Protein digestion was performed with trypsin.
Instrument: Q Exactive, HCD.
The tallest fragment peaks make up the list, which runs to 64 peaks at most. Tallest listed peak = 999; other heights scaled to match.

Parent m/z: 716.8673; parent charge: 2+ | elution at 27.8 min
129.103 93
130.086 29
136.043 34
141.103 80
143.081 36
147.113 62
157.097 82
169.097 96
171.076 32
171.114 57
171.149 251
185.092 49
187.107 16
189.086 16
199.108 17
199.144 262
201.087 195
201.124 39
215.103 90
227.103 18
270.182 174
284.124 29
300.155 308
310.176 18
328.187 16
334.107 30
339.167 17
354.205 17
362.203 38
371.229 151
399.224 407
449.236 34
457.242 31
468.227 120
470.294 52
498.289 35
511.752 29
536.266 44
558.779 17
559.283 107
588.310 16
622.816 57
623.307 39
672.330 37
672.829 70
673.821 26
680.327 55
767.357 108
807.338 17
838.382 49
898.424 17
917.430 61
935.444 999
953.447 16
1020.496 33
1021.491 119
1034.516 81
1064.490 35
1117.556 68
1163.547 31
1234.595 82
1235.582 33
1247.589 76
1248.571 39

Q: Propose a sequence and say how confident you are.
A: {"VVAEVPASGSSSGSAK": "99%"}

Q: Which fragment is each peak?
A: 129.103 y1-H2O | 130.086 y1-NH3 | 141.103 int. PA-CO | 147.113 y1 | 169.097 int. PA | 171.114 int. VA | 171.149 a2 | 199.144 b2 | 201.087 int. AE | 201.124 y2-NH3 | 270.182 b3 | 300.155 int. VAE | 362.203 y4 | 371.229 a4 | 399.224 b4 | 449.236 y5 | 468.227 y11^2 | 470.294 a5 | 498.289 b5 | 536.266 y6 | 623.307 y7 | 680.327 y8 | 767.357 y9 | 838.382 y10 | 917.430 y11-H2O | 935.444 y11 | 1034.516 y12 | 1163.547 y13 | 1234.595 y14

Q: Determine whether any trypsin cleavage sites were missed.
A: Missed cleavages: none.

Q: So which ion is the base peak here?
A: For m/z 935.444, the assignment is y11: the last 11 residues (PASGSSSGSAK), charge 1+.